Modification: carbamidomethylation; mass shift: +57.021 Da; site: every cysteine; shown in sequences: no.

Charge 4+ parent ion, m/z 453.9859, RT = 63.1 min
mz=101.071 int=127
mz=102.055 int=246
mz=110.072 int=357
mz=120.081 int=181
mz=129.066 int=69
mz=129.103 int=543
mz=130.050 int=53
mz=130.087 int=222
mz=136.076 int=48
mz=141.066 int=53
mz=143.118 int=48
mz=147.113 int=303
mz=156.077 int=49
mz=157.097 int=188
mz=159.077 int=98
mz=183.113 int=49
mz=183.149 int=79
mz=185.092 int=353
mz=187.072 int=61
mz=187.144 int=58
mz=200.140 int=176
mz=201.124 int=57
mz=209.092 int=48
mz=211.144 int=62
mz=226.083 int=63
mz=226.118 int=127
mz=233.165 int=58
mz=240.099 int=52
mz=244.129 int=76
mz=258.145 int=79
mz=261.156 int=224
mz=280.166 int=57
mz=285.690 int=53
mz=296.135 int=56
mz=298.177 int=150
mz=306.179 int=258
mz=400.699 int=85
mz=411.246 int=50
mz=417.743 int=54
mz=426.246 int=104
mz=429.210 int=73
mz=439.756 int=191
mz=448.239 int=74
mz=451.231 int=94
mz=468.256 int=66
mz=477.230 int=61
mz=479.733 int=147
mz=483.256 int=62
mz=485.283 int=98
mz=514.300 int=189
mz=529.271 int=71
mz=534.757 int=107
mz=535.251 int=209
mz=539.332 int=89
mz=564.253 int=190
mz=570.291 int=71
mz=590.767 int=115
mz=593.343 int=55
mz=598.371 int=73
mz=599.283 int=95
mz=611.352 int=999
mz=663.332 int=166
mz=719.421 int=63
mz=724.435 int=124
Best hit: NLRTLEQTGHVSSENK
Conf.: 0.99
Modifications: none; Formula: C74H125N25O28; Theoretical neutral mass: 1811.9126 Da; Mass error: +1.0 ppm; Intensity explained: 42%; Bonds covered: 10 of 15; Species: Homo sapiens; Residues whose order the peaks leave open: N1-L2, R3-T4, E6-Q7, V11-S12, S13-E14
What each peak is: 129.103 = y1-H2O; 110.072 = Imm-H; 147.113 = y1; 102.055 = Imm-E; 261.156 = y2; 130.087 = y1-NH3; 535.251 = y10-NH3²⁺; 200.140 = a2; 663.332 = y6; 479.733 = y9²⁺; 101.071 = Imm-Q; 534.757 = y10-H2O²⁺; 485.283 = b4; 599.283 = y11-H2O²⁺; 400.699 = y7²⁺; 244.129 = y2-NH3; 429.210 = y8²⁺; 598.371 = b5; 529.271 = y14³⁺; 468.256 = b4-NH3; 477.230 = y4; 296.135 = int(TGH)

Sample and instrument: Taxon: Homo sapiens. Sample conditions: method: Q Exactive, LC-MS/MS. Digested with trypsin. Frag. method: HCD.